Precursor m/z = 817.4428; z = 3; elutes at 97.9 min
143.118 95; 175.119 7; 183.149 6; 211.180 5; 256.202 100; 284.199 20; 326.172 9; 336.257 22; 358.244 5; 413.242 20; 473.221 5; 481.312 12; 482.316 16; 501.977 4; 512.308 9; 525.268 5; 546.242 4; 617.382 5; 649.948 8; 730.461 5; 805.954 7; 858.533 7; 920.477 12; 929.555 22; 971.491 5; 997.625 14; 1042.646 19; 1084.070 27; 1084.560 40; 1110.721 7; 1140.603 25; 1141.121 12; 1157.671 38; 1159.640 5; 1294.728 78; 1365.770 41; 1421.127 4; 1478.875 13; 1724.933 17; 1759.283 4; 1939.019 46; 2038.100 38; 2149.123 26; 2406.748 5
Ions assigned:
y1 +R	175.119
y5	617.382
y6 +L	730.461
y7 +Q	858.533
y8 +A	929.555
y9 +I	1042.646
y10 +D	1157.671
y11 +H	1294.728
y12 +A	1365.770
y13 +L	1478.875
y15 +DM	1724.933
y16++ +D	920.477
y17 +V	1939.019
y18 +V	2038.100
y19++ +E	1084.070
y20++ +L	1140.603
b2 +[+57.0215]-LL	284.199
b3 +E	413.242
b4 +V	512.308
y19-H2O	2149.123
a1	143.118
a2	256.202
Proposed sequence: [+57.0215]-LLEVVDDMLAHDIAQLMVLVR, 80%

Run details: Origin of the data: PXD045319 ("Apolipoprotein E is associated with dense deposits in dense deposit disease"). Species of origin: Homo sapiens. Proteins were subjected to digestion with trypsin.